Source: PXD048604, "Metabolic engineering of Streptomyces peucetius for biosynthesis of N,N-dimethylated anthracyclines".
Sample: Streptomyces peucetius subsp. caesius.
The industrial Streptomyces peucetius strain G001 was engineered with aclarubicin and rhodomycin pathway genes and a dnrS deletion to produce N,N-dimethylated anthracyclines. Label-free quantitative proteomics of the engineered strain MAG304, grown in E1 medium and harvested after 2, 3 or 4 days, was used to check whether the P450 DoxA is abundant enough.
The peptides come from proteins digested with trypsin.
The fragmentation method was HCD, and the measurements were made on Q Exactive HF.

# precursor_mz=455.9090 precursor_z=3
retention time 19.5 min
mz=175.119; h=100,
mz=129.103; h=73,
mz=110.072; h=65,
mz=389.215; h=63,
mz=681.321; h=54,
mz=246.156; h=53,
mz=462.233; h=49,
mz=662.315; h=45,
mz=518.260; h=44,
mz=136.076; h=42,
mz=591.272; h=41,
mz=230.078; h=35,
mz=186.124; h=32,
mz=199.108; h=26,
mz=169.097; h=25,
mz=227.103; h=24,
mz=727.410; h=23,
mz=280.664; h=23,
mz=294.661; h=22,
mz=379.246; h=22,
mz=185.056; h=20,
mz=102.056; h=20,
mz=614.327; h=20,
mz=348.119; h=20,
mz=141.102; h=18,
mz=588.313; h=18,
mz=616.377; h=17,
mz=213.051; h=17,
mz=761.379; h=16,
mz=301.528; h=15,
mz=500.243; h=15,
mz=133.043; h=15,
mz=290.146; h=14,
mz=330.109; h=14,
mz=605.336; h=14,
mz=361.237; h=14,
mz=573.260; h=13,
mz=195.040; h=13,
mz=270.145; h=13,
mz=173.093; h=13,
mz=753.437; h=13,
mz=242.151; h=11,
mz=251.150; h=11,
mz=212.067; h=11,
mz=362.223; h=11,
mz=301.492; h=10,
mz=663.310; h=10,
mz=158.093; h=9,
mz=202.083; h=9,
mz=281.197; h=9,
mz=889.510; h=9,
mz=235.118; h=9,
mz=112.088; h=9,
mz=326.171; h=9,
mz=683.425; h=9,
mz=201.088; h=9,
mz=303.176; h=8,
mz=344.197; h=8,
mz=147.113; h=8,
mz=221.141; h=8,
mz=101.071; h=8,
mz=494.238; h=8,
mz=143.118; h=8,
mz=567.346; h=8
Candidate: KLHPEVAESEAR
Estimated confidence: 0.99
Molecular formula: C58H96N18O20
Monoisotopic mass: 1364.7048 Da
Error: +0.3 ppm
Explained intensity: 40%
Bond coverage: 7 of 11
Residues the ladder does not order: K1-H3, P4-E5, S9-E10
Peaks accounted for:
mz,ion
102.056,E immonium
110.072,H immonium
112.088,R-NH3 immonium
158.093,y1-NH3
175.119,y1
246.156,y2
294.661,b5-NH3++
303.176,b5++
326.171,internal PEV
344.197,b6-NH3++
361.237,b3-H2O
362.223,b3-NH3
379.246,b3
462.233,y4
494.238,y9++
573.260,y5-H2O
588.313,b5-NH3
591.272,y5
605.336,b5
662.315,y6
761.379,y7